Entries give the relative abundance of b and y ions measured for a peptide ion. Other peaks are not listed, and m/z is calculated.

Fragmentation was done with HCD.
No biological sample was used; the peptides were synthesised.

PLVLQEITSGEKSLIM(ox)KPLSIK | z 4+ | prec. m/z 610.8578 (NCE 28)
147.11 20 y1
211.14 71 b2
260.20 5 y2
310.21 31 b3
423.30 14 b4
516.30 15 y14+++
549.98 23 y15+++
551.36 14 b5
557.37 20 y5
573.35 5 y10++
587.68 5 y16+++
637.40 7 y11++
673.38 21 y18+++
680.40 66 b6
711.07 45 y19+++
730.43 30 y13++
744.10 62 y20+++
765.44 7 b21+++
773.95 45 y14++
781.79 16 y21+++
793.48 23 b7
824.47 100 y15++
832.50 8 y7
881.01 21 y16++
945.53 26 y17++
1009.56 13 y18++

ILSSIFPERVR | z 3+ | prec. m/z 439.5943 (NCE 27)
175.12 2 y1
215.65 1 y3++
227.18 7 b2
274.19 1 y2
314.21 1 b3
328.70 2 y5++
402.23 3 y6++
430.29 1 y3
458.77 3 y7++
502.29 7 y8++
545.80 100 y9++
559.33 1 y4
602.35 31 y10++
656.38 3 y5
803.45 1 y6
1090.60 1 y9

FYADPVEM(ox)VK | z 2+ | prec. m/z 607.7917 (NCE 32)
147.11 3 y1
246.18 2 y2
311.14 52 b2
359.69 16 y6++
382.18 8 b3
393.22 15 y3
417.21 2 y7++
497.20 4 b4
522.26 16 y4
621.33 7 y5
718.38 100 y6
833.41 22 y7
904.44 50 y8
1067.51 7 y9

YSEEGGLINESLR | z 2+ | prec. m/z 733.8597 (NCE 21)
175.12 13 y1
251.10 26 b2
288.20 7 y2
375.24 24 y3
380.15 19 b3
451.26 1 y8++
479.77 2 y9++
504.28 18 y4
509.19 48 b4
544.29 5 y10++
566.21 14 b5
608.81 58 y11++
618.32 100 y5
623.23 8 b6
652.33 30 y12++
731.40 96 y6
736.31 34 b7
844.49 23 y7
849.40 26 b8
901.51 41 y8
958.53 95 y9
963.44 5 b9
1087.57 45 y10
1092.48 7 b10
1179.52 2 b11
1216.62 18 y11
1292.60 3 b12
1303.65 8 y12

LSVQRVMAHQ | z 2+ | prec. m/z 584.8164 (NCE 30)
147.08 100 y1
201.12 10 b2
284.14 44 y2
355.17 19 y3
435.22 3 y7++
484.76 15 y8++
486.21 8 y4
511.78 65 b9++
528.27 23 y9++
584.35 30 b5
683.42 8 b6
741.38 7 y6
814.46 31 b7
869.44 10 y7
885.50 89 b8
968.51 4 y8
1022.56 38 b9
1055.54 7 y9

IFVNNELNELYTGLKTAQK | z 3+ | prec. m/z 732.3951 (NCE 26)
147.11 3 y1
261.16 65 b2
275.17 2 y2
346.21 1 y3
360.23 9 b3
373.23 1 y7++
423.76 1 y8++
447.26 4 y4
474.27 3 b4
505.29 2 y9++
561.83 3 y10++
575.35 3 y5
588.31 1 b5
626.35 2 y11++
683.37 10 y12++
688.44 2 y6
717.36 3 b6
739.91 23 y13++
745.46 6 y7
804.44 15 y14++
830.44 1 b7
846.50 9 y8
861.46 23 y15++
918.48 73 y16++
925.49 1 b16++
961.01 2 b17++
968.01 100 y17++
1009.57 9 y9
1041.55 19 y18++
1073.53 3 b9
1122.65 4 y10
1251.69 2 y11
1365.74 3 y12
1478.82 1 y13

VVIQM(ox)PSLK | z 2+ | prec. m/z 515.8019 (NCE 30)
147.11 5 y1
199.14 54 b2
260.20 1 y2
312.23 3 b3
347.23 1 y3
360.19 7 y6++
416.73 28 y7++
444.28 26 y4
466.27 3 y8++
587.32 1 b5
591.32 26 y5
719.38 43 y6
832.46 100 y7
931.53 12 y8

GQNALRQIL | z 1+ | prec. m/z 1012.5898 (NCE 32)
132.10 3 y1
186.09 25 b2
300.13 27 b3
371.17 61 b4
484.25 30 b5
529.35 19 y4
640.35 100 b6
642.43 11 y5
713.47 18 y6
768.41 38 b7
827.51 9 y7
881.50 44 b8
955.57 5 y8

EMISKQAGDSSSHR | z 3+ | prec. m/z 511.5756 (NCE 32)
156.59 2 y2++
175.12 16 y1
200.11 5 y3++
243.62 7 y4++
261.09 22 b2
287.14 27 y5++
295.15 1 b5++
312.18 10 y2
344.65 8 y6++
373.16 8 y7++
374.17 2 b3
399.21 30 y3
408.68 5 y8++
461.21 1 b4
472.71 8 y9++
486.24 38 y4
536.76 32 y10++
567.76 1 b11++
573.27 57 y5
580.28 100 y11++
636.82 65 y12++
679.80 1 b13++
688.30 24 y6
702.34 8 y13++
717.36 1 b6
745.32 44 y7
788.40 1 b7
816.36 40 y8
944.42 30 y9
960.45 1 b9
1072.51 1 y10
1159.55 1 y11

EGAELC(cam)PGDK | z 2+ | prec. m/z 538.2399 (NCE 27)
147.11 3 y1
187.07 8 b2
258.11 7 b3
262.14 3 y2
288.63 1 y5++
319.16 6 y3
345.17 4 y6++
387.15 4 b4
409.69 3 y7++
416.21 100 y4
445.21 4 y8++
473.72 1 y9++
500.24 3 b5
576.24 78 y5
660.27 1 b6
689.33 55 y6
818.37 21 y7
889.41 9 y8
929.37 1 b9
946.43 5 y9

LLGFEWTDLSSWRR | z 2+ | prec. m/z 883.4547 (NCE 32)
175.12 51 y1
227.18 22 b2
284.20 29 b3
331.22 3 y2
431.27 6 b4
510.76 4 y8++
517.30 1 y3
560.31 15 b5
603.80 50 y9++
668.33 9 y10++
691.36 8 y5
741.86 15 y11++
746.39 9 b6
770.37 47 y12++
804.45 100 y6
826.91 23 y13++
847.43 6 b7
919.47 8 y7
962.46 31 b8
1020.52 12 y8
1075.55 2 b9
1206.60 8 y9
1335.64 5 y10
1539.73 3 y12
1591.79 8 b13

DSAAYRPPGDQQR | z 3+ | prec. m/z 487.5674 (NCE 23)
175.12 1 y1
203.07 16 b2
274.10 9 b3
345.14 6 b4
399.20 1 y7++
477.25 13 y8++
558.78 69 y9++
594.30 100 y10++
629.82 88 y11++
673.33 3 y12++

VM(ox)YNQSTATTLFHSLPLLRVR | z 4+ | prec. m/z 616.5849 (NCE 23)
175.12 1 y1
247.11 42 b2
410.17 7 b3
450.95 2 y11+++
477.32 5 y8++
518.32 7 y13+++
541.99 6 y14+++
545.85 11 y9++
575.68 7 y15+++
604.69 13 y16+++
619.38 20 y10++
647.37 12 y17+++
652.28 6 b5
675.92 10 y11++
685.39 23 y18+++
726.45 10 y12++
739.74 100 y19+++
776.97 14 y13++
788.75 7 y20+++
812.49 20 y14++
863.01 13 y15++
906.53 18 y16++
970.56 12 y17++

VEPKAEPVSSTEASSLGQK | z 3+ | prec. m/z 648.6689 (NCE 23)
147.11 8 y1
229.12 64 b2
275.17 3 y2
332.19 21 y3
376.20 17 b7++
410.21 5 y8++
425.74 19 b8++
445.28 10 y4
460.74 20 y9++
469.25 16 b9++
504.25 20 y10++
512.77 6 b10++
532.31 21 y5
547.77 15 y11++
563.29 7 b11++
619.34 79 y6
627.81 36 b12++
645.83 11 y13++
654.35 18 b6
663.33 26 b13++
690.38 100 y7
706.85 9 b14++
751.40 6 b7
819.42 67 y8
835.42 4 b17++
850.47 34 b8
858.44 63 y17++
899.45 6 b18++
920.47 27 y9
937.50 16 b9
1007.50 19 y10
1024.53 10 b10
1094.53 27 y11
1125.58 4 b11